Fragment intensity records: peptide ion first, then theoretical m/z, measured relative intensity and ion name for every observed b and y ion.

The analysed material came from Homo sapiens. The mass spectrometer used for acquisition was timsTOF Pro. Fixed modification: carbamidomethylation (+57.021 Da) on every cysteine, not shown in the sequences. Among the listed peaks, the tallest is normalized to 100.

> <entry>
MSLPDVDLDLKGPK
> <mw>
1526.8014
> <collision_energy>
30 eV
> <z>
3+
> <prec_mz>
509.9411
Peak | Ion m/z | RA | annotation
1 | 655.372 | 100 | y12++
2 | 429.282 | 87 | y4
3 | 550.303 | 84 | y10++
4 | 1196.652 | 77 | y11
5 | 598.830 | 74 | y11++
6 | 301.187 | 65 | y3
7 | 984.572 | 54 | y9
8 | 1099.599 | 48 | y10
9 | 244.166 | 47 | y2
10 | 885.504 | 45 | y8
11 | 657.393 | 42 | y6
12 | 770.477 | 36 | y7
13 | 758.339 | 16 | b7

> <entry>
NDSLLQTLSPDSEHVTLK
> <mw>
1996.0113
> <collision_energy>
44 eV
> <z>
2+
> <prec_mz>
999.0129
Peak | Ion m/z | RA | annotation
1 | 361.245 | 100 | y3
2 | 885.468 | 87 | b8
3 | 430.193 | 73 | b4
4 | 460.313 | 62 | y4
5 | 671.336 | 55 | b6
6 | 813.446 | 42 | y7
7 | 1025.526 | 42 | y9
8 | 726.414 | 41 | y6
9 | 1225.642 | 39 | y11
10 | 597.372 | 37 | y5
11 | 1537.713 | 29 | b14
12 | 772.384 | 23 | b7
13 | 1112.558 | 16 | y10
14 | 1326.690 | 10 | y12
15 | 1454.749 | 8 | y13

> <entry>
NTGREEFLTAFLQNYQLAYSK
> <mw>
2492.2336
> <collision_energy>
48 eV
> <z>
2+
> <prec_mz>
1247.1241
Peak | Ion m/z | RA | annotation
1 | 581.329 | 100 | y5
2 | 1227.637 | 55 | y10
3 | 834.374 | 45 | b7
4 | 947.458 | 40 | b8
5 | 1266.611 | 28 | b11